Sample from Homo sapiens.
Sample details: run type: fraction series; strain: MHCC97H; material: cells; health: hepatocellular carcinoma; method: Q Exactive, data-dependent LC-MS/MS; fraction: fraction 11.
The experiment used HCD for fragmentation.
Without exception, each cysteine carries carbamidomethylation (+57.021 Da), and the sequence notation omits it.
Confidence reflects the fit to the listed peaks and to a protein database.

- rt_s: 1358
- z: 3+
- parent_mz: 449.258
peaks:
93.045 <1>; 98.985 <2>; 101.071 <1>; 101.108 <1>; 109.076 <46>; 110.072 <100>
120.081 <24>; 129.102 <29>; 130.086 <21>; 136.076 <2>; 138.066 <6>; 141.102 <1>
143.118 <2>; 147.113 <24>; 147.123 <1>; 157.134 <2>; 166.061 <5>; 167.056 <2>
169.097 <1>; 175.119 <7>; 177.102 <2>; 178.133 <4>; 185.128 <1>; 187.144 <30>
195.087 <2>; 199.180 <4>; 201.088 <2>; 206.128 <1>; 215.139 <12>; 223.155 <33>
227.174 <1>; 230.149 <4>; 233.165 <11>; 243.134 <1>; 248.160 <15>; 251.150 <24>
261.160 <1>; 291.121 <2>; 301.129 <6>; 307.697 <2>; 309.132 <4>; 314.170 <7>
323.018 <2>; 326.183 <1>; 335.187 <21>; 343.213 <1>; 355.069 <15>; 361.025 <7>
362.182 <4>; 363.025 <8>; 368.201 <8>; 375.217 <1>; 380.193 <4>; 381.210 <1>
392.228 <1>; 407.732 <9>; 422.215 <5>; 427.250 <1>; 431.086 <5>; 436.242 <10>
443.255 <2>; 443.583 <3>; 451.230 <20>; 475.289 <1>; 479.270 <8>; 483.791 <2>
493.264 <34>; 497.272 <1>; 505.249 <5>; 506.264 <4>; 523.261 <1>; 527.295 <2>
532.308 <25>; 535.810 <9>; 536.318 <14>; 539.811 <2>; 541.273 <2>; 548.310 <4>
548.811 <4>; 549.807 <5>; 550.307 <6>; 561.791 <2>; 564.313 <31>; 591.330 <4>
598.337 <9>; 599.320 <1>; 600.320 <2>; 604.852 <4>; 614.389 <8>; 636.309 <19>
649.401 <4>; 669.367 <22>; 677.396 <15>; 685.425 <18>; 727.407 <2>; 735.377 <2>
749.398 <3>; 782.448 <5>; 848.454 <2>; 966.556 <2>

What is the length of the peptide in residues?
The peptide has 12 residues.

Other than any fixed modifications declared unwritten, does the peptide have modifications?
None.

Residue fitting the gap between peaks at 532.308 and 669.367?
Difference 137.059, in line with histidine (H) (residue mass 137.059).

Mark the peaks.
110.072 is Imm-H, 493.264 is b9²⁺, 223.155 is a2, 564.313 is b5, 187.144 is int. IT-CO, 129.102 is y1-H2O, 532.308 is y5, 147.113 is y1, 251.150 is b2, 669.367 is y6, 130.086 is y1-NH3, 335.187 is y6²⁺, 451.230 is b4, 248.160 is y2, 677.396 is b6, 536.318 is a5, 215.139 is int. IT, 436.242 is b8²⁺, 407.732 is b7²⁺, 314.170 is int. IEA, 550.307 is b10²⁺ 13C, 549.807 is b10²⁺, 782.448 is y7, 422.215 is int. LHGN, 362.182 is b3-H2O, 199.180 is int. LL-CO, 230.149 is y2-H2O, 591.330 is b11-H2O²⁺, 649.401 is a6, 309.132 is int. HGN, 380.193 is b3, 604.852 is y11²⁺, 548.811 is y10²⁺ 13C, 548.310 is y10²⁺, 443.583 is precursor-NH3³⁺, 443.255 is precursor-H2O³⁺, 201.088 is int. EA, 195.087 is int. HG, 483.791 is y9²⁺, 157.134 is int. AL-CO, 243.134 is int. IE, 101.108 is Imm-K, 227.174 is int. LL, 326.183 is y6-H2O²⁺, 475.289 is y4, 185.128 is int. AL

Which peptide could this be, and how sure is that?
HIEALLHGNITK
Estimated probability: 99%
Lower-ranked matches: n/a